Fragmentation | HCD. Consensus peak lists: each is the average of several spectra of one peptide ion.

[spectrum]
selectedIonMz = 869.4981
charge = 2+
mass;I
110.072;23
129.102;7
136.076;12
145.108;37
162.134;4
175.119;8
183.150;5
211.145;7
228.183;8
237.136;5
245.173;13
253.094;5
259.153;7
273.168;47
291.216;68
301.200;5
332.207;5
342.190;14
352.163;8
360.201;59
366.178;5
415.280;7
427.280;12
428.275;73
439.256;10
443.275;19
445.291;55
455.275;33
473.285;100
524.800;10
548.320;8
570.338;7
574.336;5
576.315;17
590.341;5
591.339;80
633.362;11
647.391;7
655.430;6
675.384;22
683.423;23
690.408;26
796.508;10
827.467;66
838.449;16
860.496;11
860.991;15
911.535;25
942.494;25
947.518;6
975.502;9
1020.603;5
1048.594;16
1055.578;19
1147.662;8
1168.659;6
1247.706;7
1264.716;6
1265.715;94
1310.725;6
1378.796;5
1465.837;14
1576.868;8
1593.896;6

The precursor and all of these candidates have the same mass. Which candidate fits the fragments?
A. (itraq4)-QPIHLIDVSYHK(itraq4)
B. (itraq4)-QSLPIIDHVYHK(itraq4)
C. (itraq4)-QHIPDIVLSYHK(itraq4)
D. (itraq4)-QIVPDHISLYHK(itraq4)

(itraq4)-QSLPIIDHVYHK(itraq4), labeled B. Matched b and y ions per candidate: 8 for A, 24 for B, 9 for C and 9 for D.

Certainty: 99%
Interpreted peaks: 291.22: y1 +K(itraq4); 428.28: y2 +H; 591.34: y3 +Y; 690.41: y4 +V; 827.47: y5 +H; 942.49: y6 +D; 1055.58: y7 +I; 1168.66: y8 +I; 1265.72: y9 +P; 633.36: y9++; 1378.80: y10 +L; 1465.84: y11 +S; 273.17: b1 +(itraq4)-Q; 360.20: b2 +S; 473.29: b3 +L; 570.34: b4 +P; 683.42: b5 +I; 796.51: b6 +I; 911.54: b7 +D; 1048.59: b8 +H; 524.80: b8++; 1147.66: b9 +V; 574.34: b9++; 1310.73: b10 +Y; 1247.71: y9-H2O; 342.19: b2-H2O; 455.28: b3-H2O; 245.17: a1; 332.21: a2; 445.29: a3; 655.43: a5; 1020.60: a8; 860.50: prec-H2O++; 860.99: prec-NH3++; 183.15: int. LP-CO; 211.15: int. LP; 237.14: int. HV; 253.09: int. DH; 352.16: int. DHV; 366.18: int. IDH; 439.26: int. PIID; 576.32: int. PIIDH; 675.38: int. PIIDHV; 110.07: imm H; 136.08: imm Y; 145.11: cleaved tag